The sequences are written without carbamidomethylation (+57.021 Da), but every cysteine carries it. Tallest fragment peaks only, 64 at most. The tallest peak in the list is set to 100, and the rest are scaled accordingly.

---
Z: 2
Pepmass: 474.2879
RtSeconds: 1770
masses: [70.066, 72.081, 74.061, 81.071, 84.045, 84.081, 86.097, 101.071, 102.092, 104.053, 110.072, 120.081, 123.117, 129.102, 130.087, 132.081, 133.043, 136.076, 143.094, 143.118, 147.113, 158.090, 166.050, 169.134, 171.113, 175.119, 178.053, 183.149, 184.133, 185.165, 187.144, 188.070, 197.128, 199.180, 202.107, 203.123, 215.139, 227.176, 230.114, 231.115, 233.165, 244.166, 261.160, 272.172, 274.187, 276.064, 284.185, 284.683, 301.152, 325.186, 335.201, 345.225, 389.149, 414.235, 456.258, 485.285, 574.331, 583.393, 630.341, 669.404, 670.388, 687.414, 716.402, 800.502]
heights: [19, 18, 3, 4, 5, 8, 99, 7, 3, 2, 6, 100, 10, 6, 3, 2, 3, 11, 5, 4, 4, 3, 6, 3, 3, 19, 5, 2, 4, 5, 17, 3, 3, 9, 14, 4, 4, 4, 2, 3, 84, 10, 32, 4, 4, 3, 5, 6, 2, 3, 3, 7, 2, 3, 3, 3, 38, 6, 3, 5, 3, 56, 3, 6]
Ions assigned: 175.119 = y1 +R, 274.187 = y2 +V, 345.225 = y3 +A, 574.331 = y5 +TQ, 687.414 = y6 +L, 800.502 = y7 +L, 261.160 = b2 +FL, 158.090 = y1-NH3, 456.258 = y4-NH3, 669.404 = y6-H2O, 670.388 = y6-NH3, 233.165 = a2, 143.118 = int AV-CO, 171.113 = int AV, 187.144 = int LT-CO, 197.128 = int LT-H2O, 199.180 = int LL-CO, 215.139 = int LT, 227.176 = int LL, 230.114 = int TQ, 301.152 = int TQA, 414.235 = int LTQA, 72.081 = Imm-V, 74.061 = Imm-T, 84.045 = Imm-Q-NH3, 86.097 = Imm-L/I, 101.071 = Imm-Q, 120.081 = Imm-F
Plausible peptides:
1. FLLTQAVR (0.99)
Modifications: none
Calculated mass: 946.5600 Da
Precursor error: +1.3 ppm
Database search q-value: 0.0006
Protein match: 26S proteasome non-ATPase regulatory subunit 3 (PSMD3, O43242)
Organism: Homo sapiens
Neutral mass: 946.561 Da
Cleavage: one end was not made by the enzyme

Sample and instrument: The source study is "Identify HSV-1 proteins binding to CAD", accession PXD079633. The sample under study is from Homo sapiens. Sample details: strain: HEK293T; material: cell lysate; genotype: overexpression of Flag-tagged CAD; treatment: HSV-1 infection. The sample was digested using trypsin. Data were collected with HCD fragmentation on Q Exactive.